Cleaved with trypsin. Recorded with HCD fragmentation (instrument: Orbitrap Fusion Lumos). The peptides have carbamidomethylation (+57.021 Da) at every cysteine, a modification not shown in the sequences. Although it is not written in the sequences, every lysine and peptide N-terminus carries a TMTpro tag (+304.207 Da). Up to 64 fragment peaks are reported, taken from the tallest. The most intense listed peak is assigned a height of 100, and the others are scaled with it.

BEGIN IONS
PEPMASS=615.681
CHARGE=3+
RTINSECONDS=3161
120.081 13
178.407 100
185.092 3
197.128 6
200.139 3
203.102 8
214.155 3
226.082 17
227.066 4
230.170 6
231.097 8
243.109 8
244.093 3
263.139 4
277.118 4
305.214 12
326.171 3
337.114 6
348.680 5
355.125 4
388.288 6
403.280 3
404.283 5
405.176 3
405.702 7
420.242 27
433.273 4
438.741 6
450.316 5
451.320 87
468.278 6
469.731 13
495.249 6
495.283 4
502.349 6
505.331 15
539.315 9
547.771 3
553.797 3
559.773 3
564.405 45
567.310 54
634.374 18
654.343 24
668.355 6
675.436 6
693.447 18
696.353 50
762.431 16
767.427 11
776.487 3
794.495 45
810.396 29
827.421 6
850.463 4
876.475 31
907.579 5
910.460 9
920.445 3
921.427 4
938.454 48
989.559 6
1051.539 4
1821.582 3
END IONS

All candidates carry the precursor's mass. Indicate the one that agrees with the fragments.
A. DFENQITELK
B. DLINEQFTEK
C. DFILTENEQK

It's A: DFENQITELK. How many b and y ions does each candidate match? 11 for A, 2 for B and 3 for C.

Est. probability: 99%
Peaks accounted for: 120.081 imm. F; 203.102 internal-TE-CO; 226.082 internal-EN-H2O; 231.097 internal-TE; 243.109 internal-NQ; 244.093 internal-EN; 277.118 internal-FE; 305.214 tag ion; 420.242 b_1; 451.320 y_1; 539.315 a_2; 564.405 y_2; 567.310 b_2; 668.355 a_3; 675.436 y_3-H2O; 693.447 y_3; 696.353 b_3; 776.487 y_4-H2O; 794.495 y_4; 810.396 b_4; 907.579 y_5; 910.460 a_5; 920.445 b_5-H2O; 921.427 b_5-NH3; 938.454 b_5; 1051.539 b_6